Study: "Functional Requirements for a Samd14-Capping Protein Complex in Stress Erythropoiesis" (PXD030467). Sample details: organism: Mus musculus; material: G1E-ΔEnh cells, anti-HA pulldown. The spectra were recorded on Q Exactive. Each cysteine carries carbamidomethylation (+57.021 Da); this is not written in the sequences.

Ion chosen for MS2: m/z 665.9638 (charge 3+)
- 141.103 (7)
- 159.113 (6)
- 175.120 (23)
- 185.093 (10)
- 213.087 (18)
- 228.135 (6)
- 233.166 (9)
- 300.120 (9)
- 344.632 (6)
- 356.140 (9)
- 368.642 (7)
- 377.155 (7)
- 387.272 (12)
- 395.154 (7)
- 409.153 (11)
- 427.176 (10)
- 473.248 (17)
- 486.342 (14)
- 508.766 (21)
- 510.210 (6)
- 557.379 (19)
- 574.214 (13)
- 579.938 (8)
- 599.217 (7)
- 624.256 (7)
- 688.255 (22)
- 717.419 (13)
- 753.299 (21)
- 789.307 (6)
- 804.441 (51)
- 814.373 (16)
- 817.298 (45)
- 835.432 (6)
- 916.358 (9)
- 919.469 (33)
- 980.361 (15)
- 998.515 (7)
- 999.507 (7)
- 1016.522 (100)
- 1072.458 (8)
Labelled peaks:
m/z 175.120: y1
m/z 185.093: internal PD-CO
m/z 213.087: internal PD
m/z 300.120: internal PDS
m/z 344.632: b6^2
m/z 356.140: b3
m/z 387.272: y3
m/z 409.153: b7^2
m/z 427.176: b4
m/z 486.342: y4
m/z 508.766: y9^2
m/z 510.210: b5-CH4SO
m/z 557.379: y5
m/z 574.214: b5
m/z 624.256: b6-CH4SO
m/z 688.255: b6
m/z 753.299: b7-CH4SO
m/z 789.307: a7
m/z 804.441: y7
m/z 817.298: b7
m/z 916.358: b8-CH4SO
m/z 919.469: y8
m/z 980.361: b8
m/z 998.515: y9-H2O
m/z 999.507: y9-H2O M+1
m/z 1016.522: y9
Peptide: M[Oxidation]AHAM[Oxidation]NEYPDSCAVLVR
Est. probability: 99%
Chemical formula: C82H130N24O28S3; Monoisotopic mass: 1994.8649 Da; Precursor error: +2.4 ppm; Measured neutral mass: 1994.870 Da; Residues whose order the peaks leave open: M1-H3, S11-C12, L15-V16